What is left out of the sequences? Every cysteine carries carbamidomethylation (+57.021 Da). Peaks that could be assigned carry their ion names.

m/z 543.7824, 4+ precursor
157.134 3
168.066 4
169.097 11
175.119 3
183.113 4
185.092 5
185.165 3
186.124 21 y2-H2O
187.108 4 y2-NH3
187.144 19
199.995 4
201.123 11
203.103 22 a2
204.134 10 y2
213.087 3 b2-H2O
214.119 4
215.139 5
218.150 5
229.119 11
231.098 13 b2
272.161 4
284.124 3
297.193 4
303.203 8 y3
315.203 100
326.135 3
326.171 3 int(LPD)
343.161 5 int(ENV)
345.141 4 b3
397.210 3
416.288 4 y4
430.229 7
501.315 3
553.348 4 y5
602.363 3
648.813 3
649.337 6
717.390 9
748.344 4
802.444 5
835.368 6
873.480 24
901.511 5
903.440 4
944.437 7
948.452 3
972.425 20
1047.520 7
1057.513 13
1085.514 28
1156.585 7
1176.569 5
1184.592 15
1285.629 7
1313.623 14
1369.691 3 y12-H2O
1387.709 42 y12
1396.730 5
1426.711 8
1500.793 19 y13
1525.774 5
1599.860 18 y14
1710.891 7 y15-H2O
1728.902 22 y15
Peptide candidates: {"TENVEVLPDRAEHEHLVGK": "very high"}
Mods: none | Bonds covered: 10 of 18 | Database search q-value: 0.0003 | Protein match: DNA-directed RNA polymerase subunit beta (rpoB, A0A0B7GX19) | Neutral mass: 2171.100 Da

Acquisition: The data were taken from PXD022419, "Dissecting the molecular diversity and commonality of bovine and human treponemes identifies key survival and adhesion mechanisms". Conditions of this sample: organism: Treponema phagedenis; material: cell pellet. The proteins underwent trypsin digestion. Instrument: Q Exactive.